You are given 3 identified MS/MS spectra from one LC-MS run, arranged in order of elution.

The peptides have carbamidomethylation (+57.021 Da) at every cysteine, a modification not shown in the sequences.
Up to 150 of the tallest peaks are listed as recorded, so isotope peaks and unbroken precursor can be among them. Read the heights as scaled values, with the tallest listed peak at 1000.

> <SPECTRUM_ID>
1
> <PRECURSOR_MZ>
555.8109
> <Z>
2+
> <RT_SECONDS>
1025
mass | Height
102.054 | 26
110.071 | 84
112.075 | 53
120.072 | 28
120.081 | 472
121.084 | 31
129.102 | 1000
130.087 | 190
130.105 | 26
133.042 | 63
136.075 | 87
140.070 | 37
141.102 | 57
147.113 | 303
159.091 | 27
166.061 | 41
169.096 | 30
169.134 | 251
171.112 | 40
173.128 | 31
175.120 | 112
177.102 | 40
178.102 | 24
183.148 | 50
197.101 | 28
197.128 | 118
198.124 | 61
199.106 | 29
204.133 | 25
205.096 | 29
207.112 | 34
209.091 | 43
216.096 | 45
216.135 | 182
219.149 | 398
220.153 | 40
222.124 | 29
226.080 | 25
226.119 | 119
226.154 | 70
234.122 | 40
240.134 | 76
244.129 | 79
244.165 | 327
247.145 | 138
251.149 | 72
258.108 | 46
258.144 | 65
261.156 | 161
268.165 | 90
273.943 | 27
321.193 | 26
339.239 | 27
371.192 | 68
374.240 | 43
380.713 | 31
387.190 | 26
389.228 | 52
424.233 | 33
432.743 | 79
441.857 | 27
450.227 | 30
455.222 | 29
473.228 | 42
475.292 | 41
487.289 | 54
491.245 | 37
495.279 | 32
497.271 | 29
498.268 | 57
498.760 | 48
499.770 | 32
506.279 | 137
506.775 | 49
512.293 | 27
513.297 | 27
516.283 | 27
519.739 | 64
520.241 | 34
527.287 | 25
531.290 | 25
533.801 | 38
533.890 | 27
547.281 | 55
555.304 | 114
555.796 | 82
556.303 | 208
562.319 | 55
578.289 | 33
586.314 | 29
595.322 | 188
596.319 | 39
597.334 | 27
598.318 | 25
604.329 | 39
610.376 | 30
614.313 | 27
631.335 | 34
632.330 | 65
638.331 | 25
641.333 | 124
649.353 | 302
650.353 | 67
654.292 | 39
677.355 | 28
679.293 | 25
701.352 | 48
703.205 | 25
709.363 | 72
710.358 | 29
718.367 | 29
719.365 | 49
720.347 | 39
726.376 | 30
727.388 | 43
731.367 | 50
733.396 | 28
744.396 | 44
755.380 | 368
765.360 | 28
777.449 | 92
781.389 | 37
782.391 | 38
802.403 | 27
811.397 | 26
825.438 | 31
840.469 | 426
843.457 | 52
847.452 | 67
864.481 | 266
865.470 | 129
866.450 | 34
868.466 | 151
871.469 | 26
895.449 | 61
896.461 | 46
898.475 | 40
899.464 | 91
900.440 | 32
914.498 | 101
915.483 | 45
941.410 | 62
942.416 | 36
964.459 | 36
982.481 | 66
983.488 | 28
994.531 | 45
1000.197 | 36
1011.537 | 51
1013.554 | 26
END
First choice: VFSKSSTLNK, 0.99
Chemical formula: C49H83N13O16
Theoretical neutral mass: 1109.6081 Da
Order not fixed by the main ion series: none
Assigned peaks: 147.113 = y1, 261.156 = y2, 374.240 = y3, 475.292 = y4, 562.319 = y5, 649.353 = y6, 777.449 = y7, 389.228 = y7(2+), 864.481 = y8, 432.743 = y8(2+), 506.279 = y9(2+), 247.145 = b2, 129.102 = y1-18, 130.087 = y1-17, 244.129 = y2-17, 632.330 = y6-17, 380.713 = y7-17(2+), 847.452 = y8-17, 424.233 = y8-17(2+), 994.531 = y9-17, 497.271 = y9-18(2+), 531.290 = b5-18, 219.149 = a2, 120.081 = Imm-F, 121.084 = Imm-F 13C, 130.105 = y1-18 13C, 220.153 = a2 13C, 650.353 = y6 13C

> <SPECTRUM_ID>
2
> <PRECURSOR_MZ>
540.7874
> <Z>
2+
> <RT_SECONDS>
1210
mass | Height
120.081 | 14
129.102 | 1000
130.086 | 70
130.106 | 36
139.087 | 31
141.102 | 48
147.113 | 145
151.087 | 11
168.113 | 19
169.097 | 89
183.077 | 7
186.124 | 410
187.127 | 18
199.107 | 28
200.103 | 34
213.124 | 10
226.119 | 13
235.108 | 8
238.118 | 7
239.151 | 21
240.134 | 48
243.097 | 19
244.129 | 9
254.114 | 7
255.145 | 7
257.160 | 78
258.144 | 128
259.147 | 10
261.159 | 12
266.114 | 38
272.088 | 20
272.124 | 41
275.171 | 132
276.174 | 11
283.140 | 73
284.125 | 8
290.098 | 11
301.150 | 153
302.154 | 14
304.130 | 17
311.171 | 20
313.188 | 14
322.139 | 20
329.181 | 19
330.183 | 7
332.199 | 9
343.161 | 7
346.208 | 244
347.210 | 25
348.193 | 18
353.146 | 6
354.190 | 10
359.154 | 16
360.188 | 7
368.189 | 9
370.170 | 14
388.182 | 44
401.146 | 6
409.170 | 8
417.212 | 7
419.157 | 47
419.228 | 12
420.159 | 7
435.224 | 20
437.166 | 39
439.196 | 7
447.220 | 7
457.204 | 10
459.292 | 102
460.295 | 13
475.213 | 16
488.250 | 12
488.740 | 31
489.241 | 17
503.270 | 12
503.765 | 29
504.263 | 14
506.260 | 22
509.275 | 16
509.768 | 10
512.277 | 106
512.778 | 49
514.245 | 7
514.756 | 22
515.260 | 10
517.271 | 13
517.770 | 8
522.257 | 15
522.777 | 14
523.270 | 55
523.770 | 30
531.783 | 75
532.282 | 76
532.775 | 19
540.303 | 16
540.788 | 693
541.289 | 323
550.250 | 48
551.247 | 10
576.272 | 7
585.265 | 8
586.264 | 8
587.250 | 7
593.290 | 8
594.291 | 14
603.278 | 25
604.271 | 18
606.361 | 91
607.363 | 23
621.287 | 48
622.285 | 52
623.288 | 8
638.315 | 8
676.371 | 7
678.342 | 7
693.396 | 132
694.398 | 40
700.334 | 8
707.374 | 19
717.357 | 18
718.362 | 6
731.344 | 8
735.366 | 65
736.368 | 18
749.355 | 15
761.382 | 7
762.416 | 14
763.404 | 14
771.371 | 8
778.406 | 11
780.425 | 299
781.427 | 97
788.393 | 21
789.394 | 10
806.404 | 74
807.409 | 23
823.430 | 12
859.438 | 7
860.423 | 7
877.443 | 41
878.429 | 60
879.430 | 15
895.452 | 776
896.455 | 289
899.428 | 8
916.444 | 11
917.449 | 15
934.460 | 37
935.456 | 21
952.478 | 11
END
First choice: GKDSSFLAQK, 0.99
Chemical formula: C47H77N13O16
Theoretical neutral mass: 1079.5611 Da
Order not fixed by the main ion series: none
Assigned peaks: 147.113 = y1, 275.171 = y2, 346.208 = y3, 459.292 = y4, 606.361 = y5, 693.396 = y6, 780.425 = y7, 895.452 = y8, 512.277 = y9(2+), 186.124 = b2, 301.150 = b3, 388.182 = b4, 475.213 = b5, 622.285 = b6, 735.366 = b7, 368.189 = b7(2+), 806.404 = b8, 934.460 = b9, 129.102 = y1-18, 130.086 = y1-17, 257.160 = y2-18, 258.144 = y2-17, 329.181 = y3-17, 676.371 = y6-17, 762.416 = y7-18, 763.404 = y7-17, 877.443 = y8-18, 878.429 = y8-17, 503.270 = y9-18(2+), 503.765 = y9-17(2+), 168.113 = b2-18, 169.097 = b2-17, 283.140 = b3-18, 284.125 = b3-17, 370.170 = b4-18, 457.204 = b5-18, 604.271 = b6-18, 717.357 = b7-18, 788.393 = b8-18, 916.444 = b9-18, 360.188 = a4, 447.220 = a5, 594.291 = a6, 707.374 = a7, 778.406 = a8, 531.783 = parent-18(2+), 540.788 = parent(2+), 200.103 = internal-AQ, 235.108 = internal-SF, 244.129 = internal-KD, 261.159 = internal-FL, 272.088 = internal-DSS-18, 290.098 = internal-DSS, 304.130 = internal-SSF-18, 313.188 = internal-LAQ, 322.139 = internal-SSF, 330.183 = internal-SFL-18, 332.199 = internal-FLA, 348.193 = internal-SFL, 419.228 = internal-SFLA, 435.224 = internal-SSFL, 437.166 = internal-DSSF, 120.081 = Imm-F, 130.106 = y1-18 13C, 187.127 = b2 13C, 259.147 = y2-17 13C, 276.174 = y2 13C, 302.154 = b3 13C, 347.210 = y3 13C, 460.295 = y4 13C, 504.263 = y9-17(2+) 13C, 512.778 = y9(2+) 13C, 532.282 = parent-18(2+) 13C, 541.289 = parent(2+) 13C, 607.363 = y5 13C, 623.288 = b6 13C, 694.398 = y6 13C, 718.362 = b7-18 13C, 736.368 = b7 13C, 781.427 = y7 13C, 789.394 = b8-18 13C, 807.409 = b8 13C, 879.430 = y8-17 13C, 896.455 = y8 13C, 935.456 = b9 13C

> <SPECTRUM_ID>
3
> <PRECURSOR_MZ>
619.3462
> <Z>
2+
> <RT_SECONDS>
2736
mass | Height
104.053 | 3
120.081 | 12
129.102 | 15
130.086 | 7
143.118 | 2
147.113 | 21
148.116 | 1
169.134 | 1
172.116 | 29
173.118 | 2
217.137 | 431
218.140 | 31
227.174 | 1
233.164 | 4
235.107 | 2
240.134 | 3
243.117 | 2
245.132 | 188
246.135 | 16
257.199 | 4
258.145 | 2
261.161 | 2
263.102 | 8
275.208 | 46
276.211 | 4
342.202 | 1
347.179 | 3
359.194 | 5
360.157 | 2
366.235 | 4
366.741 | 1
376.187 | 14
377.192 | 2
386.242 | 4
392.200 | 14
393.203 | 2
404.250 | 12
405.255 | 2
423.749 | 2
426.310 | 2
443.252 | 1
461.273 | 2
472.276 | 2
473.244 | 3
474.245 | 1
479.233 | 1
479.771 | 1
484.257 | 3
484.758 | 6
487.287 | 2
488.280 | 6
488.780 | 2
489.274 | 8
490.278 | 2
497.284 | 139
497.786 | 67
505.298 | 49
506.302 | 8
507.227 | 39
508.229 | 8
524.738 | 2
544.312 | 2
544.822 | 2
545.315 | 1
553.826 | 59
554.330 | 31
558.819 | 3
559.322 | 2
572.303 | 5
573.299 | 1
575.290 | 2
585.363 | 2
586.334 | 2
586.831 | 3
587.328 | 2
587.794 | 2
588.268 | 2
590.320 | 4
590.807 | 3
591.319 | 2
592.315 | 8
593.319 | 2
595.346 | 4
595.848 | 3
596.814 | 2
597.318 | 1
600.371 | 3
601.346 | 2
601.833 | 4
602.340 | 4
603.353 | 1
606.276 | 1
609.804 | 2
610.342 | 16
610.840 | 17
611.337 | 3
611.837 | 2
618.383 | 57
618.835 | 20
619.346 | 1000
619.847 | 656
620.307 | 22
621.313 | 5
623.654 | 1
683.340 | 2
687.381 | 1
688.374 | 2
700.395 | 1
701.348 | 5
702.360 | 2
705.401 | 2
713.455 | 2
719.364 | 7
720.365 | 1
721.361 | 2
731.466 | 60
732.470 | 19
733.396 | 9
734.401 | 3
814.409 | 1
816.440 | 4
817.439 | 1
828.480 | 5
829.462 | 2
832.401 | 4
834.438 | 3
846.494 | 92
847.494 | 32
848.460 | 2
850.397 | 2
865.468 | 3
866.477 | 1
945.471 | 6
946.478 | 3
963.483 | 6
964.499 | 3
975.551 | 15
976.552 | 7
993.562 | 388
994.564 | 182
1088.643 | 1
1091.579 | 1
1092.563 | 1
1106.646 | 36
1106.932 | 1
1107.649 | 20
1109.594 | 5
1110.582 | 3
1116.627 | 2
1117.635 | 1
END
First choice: MIFDLLTEKK, 0.99
Chemical formula: C57H96N12O16S
Theoretical neutral mass: 1236.6788 Da
Order not fixed by the main ion series: none
Assigned peaks: 147.113 = y1, 275.208 = y2, 404.250 = y3, 505.298 = y4, 731.466 = y6, 366.235 = y6(2+), 846.494 = y7, 423.749 = y7(2+), 993.562 = y8, 497.284 = y8(2+), 1106.646 = y9, 553.826 = y9(2+), 245.132 = b2, 392.200 = b3, 507.227 = b4, 733.396 = b6, 834.438 = b7, 963.483 = b8, 1091.579 = b9, 129.102 = y1-18, 130.086 = y1-17, 257.199 = y2-18, 386.242 = y3-18, 487.287 = y4-18, 600.371 = y5-18, 713.455 = y6-18, 828.480 = y7-18, 829.462 = y7-17, 975.551 = y8-18, 1088.643 = y9-18, 544.822 = y9-18(2+), 816.440 = b7-18, 945.471 = b8-18, 217.137 = a2, 479.233 = a4, 705.401 = a6, 610.342 = parent-18(2+), 619.346 = parent(2+), 227.174 = internal-LL, 233.164 = internal-IF-28, 235.107 = internal-FD-28, 240.134 = internal-EK-18, 258.145 = internal-EK, 261.161 = internal-IF, 263.102 = internal-FD, 342.202 = internal-DLL, 359.194 = internal-TEK, 376.187 = internal-IFD, 443.252 = internal-DLLT, 472.276 = internal-LTEK, 489.274 = internal-IFDL, 104.053 = Imm-M, 120.081 = Imm-F, 148.116 = y1 13C, 218.140 = a2 13C, 246.135 = b2 13C, 276.211 = y2 13C, 377.192 = internal-IFD 13C, 393.203 = b3 13C, 405.255 = y3 13C, 490.278 = internal-IFDL 13C, 497.786 = y8(2+) 13C, 506.302 = y4 13C, 508.229 = b4 13C, 554.330 = y9(2+) 13C, 610.840 = parent-18(2+) 13C, 611.337 = parent-18(2+) 13C2, 611.837 = parent-18(2+) 13C3, 619.847 = parent(2+) 13C, 732.470 = y6 13C, 734.401 = b6 13C, 817.439 = b7-18 13C, 847.494 = y7 13C, 946.478 = b8-18 13C, 976.552 = y8-18 13C, 994.564 = y8 13C, 1107.649 = y9 13C

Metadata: Sample details: run type: standard. Tandem mass spectra were obtained by HCD. The peptides are synthetic standards.